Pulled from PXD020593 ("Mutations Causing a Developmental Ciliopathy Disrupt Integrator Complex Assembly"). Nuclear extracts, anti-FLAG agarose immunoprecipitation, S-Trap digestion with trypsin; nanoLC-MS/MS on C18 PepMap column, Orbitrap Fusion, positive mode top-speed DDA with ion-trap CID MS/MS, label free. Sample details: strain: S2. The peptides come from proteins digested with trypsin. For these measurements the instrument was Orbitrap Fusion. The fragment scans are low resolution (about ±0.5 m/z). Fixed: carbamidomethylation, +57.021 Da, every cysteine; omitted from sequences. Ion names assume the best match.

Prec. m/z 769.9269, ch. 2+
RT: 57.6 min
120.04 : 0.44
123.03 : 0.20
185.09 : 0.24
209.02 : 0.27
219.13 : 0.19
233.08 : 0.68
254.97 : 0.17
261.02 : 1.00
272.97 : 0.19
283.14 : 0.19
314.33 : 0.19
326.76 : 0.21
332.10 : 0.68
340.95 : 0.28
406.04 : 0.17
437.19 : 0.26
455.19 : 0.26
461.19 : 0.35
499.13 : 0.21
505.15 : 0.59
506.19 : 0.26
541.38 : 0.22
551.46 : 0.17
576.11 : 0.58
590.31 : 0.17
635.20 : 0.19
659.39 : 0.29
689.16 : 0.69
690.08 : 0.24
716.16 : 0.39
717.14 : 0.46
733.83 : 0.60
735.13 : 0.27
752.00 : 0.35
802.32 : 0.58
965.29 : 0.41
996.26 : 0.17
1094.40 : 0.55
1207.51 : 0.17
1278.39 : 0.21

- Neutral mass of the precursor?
  1537.839 Da, obtained as 2 × (m/z − 1.00728).

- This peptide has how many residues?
  The peptide is 14 residues long.

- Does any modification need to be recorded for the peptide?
  None to report.

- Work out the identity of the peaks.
  120.04 immonium F
233.08 a2+
261.02 b2+
332.10 b3+
505.15 y5+
506.19 y5+ iso1
576.11 y6+
689.16 y7+
690.08 y7+ iso1
802.32 y8+
965.29 y9+
1094.40 y10+
1207.51 y11+

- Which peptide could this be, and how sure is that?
  LFALEYLLAGTEAK
How sure: very strong, 99%